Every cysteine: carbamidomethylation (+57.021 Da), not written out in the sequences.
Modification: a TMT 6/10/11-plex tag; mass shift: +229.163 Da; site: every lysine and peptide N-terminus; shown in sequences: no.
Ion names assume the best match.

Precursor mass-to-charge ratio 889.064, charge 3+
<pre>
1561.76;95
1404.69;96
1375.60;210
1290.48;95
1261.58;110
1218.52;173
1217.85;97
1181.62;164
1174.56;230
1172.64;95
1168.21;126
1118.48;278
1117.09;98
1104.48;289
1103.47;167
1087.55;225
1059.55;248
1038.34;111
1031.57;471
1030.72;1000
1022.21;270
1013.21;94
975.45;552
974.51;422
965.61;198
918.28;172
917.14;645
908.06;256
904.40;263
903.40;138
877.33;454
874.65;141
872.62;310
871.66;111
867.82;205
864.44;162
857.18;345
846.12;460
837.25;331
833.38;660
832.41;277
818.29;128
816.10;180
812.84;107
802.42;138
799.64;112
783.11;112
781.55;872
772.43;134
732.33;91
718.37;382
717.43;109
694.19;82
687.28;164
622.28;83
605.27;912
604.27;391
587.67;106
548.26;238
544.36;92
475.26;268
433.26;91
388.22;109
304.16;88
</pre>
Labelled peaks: [(304.16, "y2 +ER"), (433.26, "y3 +E"), (548.26, "y4 +N[Deamidated]"), (605.27, "y5 +G"), (718.37, "y6 +L"), (833.38, "y7 +D"), (904.40, "y8 +A"), (975.45, "y9 +A"), (1104.48, "y10 +E"), (1290.48, "y11 +W"), (1404.69, "y12 +N"), (818.29, "y15^2+ +GSS"), (388.22, "b2 +SA"), (475.26, "b3 +S"), (687.28, "b5 +PD"), (802.42, "b6 +D"), (1087.55, "b9 +DLG"), (1174.56, "b10 +S"), (1261.58, "b11 +S"), (1375.60, "b12 +N"), (1561.76, "b13 +W"), (781.55, "b13^2+"), (846.12, "b14^2+ +E"), (917.14, "b16^2+ +AA"), (974.51, "b17^2+ +D"), (1117.09, "b20^2+ +LGN[Deamidated]"), (1181.62, "b21^2+ +E"), (622.28, "b11-H2O^2+"), (772.43, "b13-H2O^2+"), (872.62, "b15-H2O^2+"), (908.06, "b16-H2O^2+"), (965.61, "b17-H2O^2+"), (1022.21, "b18-H2O^2+"), (1172.64, "b21-H2O^2+"), (544.36, "a4 or b9^2+"), (1059.55, "b19^2+ or a9")]
Peptide: SASPDDDLGSSNWEAADLGN[Deamidated]EER
Estimated probability: 95%
Could also be: n/a
Formula: C106[13C]4H166N29[15N]O47
Theoretical neutral mass: 2664.1626 Da
Explained intensity: 61%
Cleavages seen: 18 of 22
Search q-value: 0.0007
Precursor neutral mass: 2664.170 Da

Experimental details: The sample is from Homo sapiens. Experimental condition: run type: fraction series; strain: Jurkat; material: cells; health: T-cell acute lymphoblastic leukemia cell line; time: 4 hours; tmt channels: vehicle (DMSO) x3, ALV1 1 µM, ALV2 1 µM; fraction: 9. Proteolysis: trypsin. Precursors were fragmented using CID; instrument: Orbitrap Fusion Lumos. Fragments were measured at unit resolution, so match them within 0.5 m/z.